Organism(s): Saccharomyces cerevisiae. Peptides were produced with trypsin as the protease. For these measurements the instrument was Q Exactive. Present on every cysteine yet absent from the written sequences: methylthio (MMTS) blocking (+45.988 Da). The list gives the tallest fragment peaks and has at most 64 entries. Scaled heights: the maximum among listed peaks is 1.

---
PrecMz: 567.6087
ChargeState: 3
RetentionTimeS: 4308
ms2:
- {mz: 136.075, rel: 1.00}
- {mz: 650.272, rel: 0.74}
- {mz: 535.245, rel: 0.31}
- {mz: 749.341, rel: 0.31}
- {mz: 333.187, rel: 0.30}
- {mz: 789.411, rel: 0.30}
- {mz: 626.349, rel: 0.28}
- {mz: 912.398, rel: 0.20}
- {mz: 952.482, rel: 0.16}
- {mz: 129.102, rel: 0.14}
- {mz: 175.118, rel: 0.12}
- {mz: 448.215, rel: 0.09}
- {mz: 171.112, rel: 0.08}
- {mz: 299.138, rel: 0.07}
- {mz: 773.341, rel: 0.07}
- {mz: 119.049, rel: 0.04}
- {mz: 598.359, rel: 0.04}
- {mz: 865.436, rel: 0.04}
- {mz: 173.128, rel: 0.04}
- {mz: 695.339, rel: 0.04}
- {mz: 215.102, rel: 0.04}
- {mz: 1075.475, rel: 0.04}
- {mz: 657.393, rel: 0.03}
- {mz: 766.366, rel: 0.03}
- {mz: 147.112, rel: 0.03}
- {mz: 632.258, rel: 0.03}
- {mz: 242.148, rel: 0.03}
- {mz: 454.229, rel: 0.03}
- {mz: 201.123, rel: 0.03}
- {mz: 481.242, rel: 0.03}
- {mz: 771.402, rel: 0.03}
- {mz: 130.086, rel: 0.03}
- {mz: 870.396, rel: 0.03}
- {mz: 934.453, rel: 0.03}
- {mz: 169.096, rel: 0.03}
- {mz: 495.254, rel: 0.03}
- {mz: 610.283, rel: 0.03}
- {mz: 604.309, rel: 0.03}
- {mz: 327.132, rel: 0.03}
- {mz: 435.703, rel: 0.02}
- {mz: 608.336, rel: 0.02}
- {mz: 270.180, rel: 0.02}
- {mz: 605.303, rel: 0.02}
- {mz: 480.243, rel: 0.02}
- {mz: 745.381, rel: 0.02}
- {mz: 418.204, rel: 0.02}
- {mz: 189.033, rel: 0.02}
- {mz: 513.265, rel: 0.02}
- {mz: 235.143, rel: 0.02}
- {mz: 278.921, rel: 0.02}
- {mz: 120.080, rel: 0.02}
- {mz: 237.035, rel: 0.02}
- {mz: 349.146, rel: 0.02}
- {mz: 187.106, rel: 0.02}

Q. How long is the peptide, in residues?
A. 15 residues.

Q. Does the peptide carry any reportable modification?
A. No modification to report.

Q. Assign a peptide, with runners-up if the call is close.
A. KEGPTIYYVDSDGTR (confidence 99%)

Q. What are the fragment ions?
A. 175.118 [y1] | 333.187 [y3] | 448.215 [y4] | 535.245 [y5] | 650.272 [y6] | 749.341 [y7] | 912.398 [y8] | 1075.475 [y9] | 513.265 [b5] | 626.349 [b6] | 789.411 [b7] | 952.482 [b8] | 632.258 [y6-H2O] | 495.254 [b5-H2O] | 608.336 [b6-H2O] | 771.402 [b7-H2O] | 187.106 [int. VD-CO] | 215.102 [int. VD] | 299.138 [int. YY-CO] | 327.132 [int. YY] | 136.075 [imm. Y]

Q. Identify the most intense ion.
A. The peak at m/z 136.075 belongs to imm. Y, i.e. the immonium ion of tyrosine.

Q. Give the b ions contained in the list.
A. b5, b6, b7 and b8.